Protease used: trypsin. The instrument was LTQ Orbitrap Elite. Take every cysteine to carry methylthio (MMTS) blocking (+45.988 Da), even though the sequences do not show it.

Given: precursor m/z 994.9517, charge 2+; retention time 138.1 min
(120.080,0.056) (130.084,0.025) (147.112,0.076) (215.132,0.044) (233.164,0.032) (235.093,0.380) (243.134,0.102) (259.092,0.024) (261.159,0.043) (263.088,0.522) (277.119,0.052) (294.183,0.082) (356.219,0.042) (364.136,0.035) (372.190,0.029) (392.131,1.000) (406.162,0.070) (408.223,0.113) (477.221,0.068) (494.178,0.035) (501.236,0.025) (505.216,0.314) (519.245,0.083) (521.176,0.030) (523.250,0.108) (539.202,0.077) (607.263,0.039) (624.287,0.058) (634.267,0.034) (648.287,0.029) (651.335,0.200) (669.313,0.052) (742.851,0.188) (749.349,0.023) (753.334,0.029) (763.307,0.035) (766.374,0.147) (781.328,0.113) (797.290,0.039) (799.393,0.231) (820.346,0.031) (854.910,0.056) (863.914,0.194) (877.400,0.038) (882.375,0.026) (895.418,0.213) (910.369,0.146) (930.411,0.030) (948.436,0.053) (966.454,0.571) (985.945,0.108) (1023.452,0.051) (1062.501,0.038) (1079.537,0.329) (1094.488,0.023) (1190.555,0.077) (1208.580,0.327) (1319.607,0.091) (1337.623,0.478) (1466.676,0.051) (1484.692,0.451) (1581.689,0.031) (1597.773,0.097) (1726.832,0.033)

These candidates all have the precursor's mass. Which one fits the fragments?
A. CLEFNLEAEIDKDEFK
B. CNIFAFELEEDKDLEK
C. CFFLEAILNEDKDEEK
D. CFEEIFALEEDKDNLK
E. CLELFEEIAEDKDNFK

E, CLELFEEIAEDKDNFK.

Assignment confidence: 99%
What each peak is:
120.080	immonium F
130.084	y1-NH3
147.112	y1
233.164	internal LF-CO
235.093	a2
243.134	internal LE
259.092	internal EE
261.159	internal LF
263.088	b2
277.119	internal FE
294.183	y2
356.219	internal LEL
364.136	a3
392.131	b3
406.162	internal FEE
408.223	y3
477.221	a4
505.216	b4
519.245	internal ELFE
523.250	y4
634.267	b5-H2O
669.313	y11^2
742.851	y12^2
749.349	y6-NH3
753.334	a6
763.307	b6-H2O
766.374	y6
781.328	b6
799.393	y13^2
854.910	y14-H2O^2
863.914	y14^2
877.400	y7-H2O
882.375	a7
895.418	y7
910.369	b7
948.436	y8-H2O
966.454	y8
985.945	parent-H2O^2
1023.452	b8
1062.501	y9-NH3
1079.537	y9
1094.488	b9
1208.580	y10
1319.607	y11-H2O
1337.623	y11
1484.692	y12
1581.689	b13
1597.773	y13
1726.832	y14